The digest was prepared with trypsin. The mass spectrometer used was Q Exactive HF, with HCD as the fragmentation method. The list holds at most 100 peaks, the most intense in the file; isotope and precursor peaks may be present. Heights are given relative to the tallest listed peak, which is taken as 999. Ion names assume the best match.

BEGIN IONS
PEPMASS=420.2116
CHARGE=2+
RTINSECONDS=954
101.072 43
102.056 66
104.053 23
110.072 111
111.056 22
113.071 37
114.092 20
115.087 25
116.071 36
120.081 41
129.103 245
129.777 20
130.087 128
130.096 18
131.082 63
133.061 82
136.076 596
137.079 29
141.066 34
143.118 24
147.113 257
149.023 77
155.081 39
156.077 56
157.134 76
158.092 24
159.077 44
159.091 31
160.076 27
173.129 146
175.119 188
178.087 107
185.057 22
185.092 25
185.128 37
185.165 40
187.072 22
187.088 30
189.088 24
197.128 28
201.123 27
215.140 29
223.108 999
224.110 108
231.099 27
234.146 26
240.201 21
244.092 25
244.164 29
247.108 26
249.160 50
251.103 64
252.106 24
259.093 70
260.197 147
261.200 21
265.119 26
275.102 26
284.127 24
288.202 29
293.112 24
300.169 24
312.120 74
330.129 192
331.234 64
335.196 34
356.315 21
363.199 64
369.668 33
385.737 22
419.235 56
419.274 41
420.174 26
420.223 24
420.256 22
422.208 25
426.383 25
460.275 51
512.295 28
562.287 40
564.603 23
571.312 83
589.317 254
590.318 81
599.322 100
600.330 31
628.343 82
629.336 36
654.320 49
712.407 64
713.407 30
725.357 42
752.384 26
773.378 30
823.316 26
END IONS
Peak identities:
147.113  y1
260.197  y2
331.234  y3
460.275  y4
589.317  y5
752.384  y6
251.103  b2
129.103  y1-H2O
130.087  y1-NH3
571.312  y5-H2O
223.108  a2
157.134  int(AI-CO)
185.128  int(AI)
231.099  int(EE-CO)
259.093  int(EE)
265.119  int(YE-CO)
275.102  int(YE-H2O)
293.112  int(YE)
312.120  int(EEA-H2O)
330.129  int(EEA)
102.056  imm. E
136.076  imm. Y
137.079  imm. Y iso1
224.110  a2 iso1
252.106  b2 iso1
261.200  y2 iso1
590.318  y5 iso1
Ranked matches:
  SYEEAIK: 99%
Modifications: none; Molecular formula: C37H58N8O14; Bond coverage: 6 of 6; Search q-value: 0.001; Residues the ladder does not order: none